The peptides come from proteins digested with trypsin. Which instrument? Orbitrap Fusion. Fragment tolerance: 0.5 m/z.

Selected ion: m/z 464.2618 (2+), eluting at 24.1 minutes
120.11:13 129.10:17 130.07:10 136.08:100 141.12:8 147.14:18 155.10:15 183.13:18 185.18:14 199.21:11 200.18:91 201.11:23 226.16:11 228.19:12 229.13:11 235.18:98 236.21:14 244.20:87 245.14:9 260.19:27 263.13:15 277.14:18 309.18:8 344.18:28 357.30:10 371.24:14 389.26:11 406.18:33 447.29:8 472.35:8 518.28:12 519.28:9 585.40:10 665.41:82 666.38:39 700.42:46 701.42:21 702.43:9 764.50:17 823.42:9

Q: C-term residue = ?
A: Lysine, symbol K.

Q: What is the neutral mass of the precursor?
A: Mass (neutral) 926.509 Da, computed as (m/z − 1.00728) × 2.

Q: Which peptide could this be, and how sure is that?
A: NIDIDIPK [very high, 99%]

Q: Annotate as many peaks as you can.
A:
129.10 y1-H2O
147.14 y1
200.18 a2
226.16 y2-H2O
228.19 b2
244.20 y2
357.30 y3
472.35 y4
585.40 y5
700.42 y6
701.42 y6+i
764.50 b7-NH3